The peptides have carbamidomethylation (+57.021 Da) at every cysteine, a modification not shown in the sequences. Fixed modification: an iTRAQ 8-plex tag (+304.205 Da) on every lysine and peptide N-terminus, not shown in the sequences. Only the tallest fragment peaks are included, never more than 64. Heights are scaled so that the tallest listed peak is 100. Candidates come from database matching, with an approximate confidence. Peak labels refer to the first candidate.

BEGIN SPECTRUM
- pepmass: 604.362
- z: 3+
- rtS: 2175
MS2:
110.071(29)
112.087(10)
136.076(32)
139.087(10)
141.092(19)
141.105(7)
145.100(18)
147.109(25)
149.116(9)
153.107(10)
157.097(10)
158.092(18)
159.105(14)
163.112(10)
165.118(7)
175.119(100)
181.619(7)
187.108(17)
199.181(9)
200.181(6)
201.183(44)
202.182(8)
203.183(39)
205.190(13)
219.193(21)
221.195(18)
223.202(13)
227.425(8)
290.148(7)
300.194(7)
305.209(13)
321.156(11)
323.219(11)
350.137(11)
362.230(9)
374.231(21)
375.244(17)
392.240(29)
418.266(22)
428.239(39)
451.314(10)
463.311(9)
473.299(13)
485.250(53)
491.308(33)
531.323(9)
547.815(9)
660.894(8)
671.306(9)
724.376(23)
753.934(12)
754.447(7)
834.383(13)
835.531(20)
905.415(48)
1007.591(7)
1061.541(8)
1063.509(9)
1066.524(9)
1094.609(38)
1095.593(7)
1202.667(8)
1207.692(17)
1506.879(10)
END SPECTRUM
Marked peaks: 175.12 = y1 +R; 290.15 = y2 +D; 835.53 = y4 +IK; 418.27 = y4++; 1007.59 = y6 +GD; 1094.61 = y7 +S; 547.82 = y7++; 1207.69 = y8 +I; 660.89 = y9++ +L; 392.24 = b1 +S; 491.31 = b2 +V; 158.09 = y1-NH3; 473.30 = b2-H2O; 463.31 = a2; 112.09 = Imm-R-NH3
Top candidate: SVLISGDIKDR, probability 99%
PTMs: only the fixed ones; Molecular formula: C65[13C]14H139N21[15N]2O24; Calculated monoisotopic mass: 1810.0774 Da; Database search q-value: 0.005; Stretches of unproven order: G6-D7, I8-K9

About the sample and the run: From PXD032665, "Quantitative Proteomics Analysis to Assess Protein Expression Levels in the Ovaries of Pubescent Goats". The sample was sourced from Capra hircus. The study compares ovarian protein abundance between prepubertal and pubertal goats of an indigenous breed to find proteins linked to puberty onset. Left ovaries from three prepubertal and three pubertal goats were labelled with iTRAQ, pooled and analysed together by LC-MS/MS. Conditions of this sample: strain: Anhui white goat; material: ovary; itraq mix: prepubertal and pubertal ovaries. The proteins underwent trypsin digestion. Acquired on Q Exactive HF.